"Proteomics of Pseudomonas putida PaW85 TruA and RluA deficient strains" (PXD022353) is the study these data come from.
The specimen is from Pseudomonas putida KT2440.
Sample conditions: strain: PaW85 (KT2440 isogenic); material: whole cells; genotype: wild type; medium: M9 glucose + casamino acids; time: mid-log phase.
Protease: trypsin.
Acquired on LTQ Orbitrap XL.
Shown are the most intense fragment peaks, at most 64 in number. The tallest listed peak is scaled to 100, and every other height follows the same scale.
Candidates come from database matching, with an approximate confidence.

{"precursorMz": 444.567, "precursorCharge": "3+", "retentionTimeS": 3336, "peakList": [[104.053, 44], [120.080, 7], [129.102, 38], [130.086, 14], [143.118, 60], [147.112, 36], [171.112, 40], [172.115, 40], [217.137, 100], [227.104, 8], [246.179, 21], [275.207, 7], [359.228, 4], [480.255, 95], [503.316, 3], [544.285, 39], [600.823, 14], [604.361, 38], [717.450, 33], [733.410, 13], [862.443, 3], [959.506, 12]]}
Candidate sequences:
- MIGAPEKETEVK (99%)
Theoretical neutral mass: 1330.6803 Da
Cleavages seen: 7 of 11
Residues the ladder does not order: G3-A4, K7-E10
Peak labels: 147.112: y1; 246.179: y2; 733.410: y6; 862.443: y7; 959.506: y8; 480.255: y8²⁺; 544.285: y10²⁺; 600.823: y11²⁺; 129.102: y1-H2O; 130.086: y1-NH3; 217.137: a2; 143.118: int IG-CO; 171.112: int IG; 227.104: int PE; 104.053: immonium M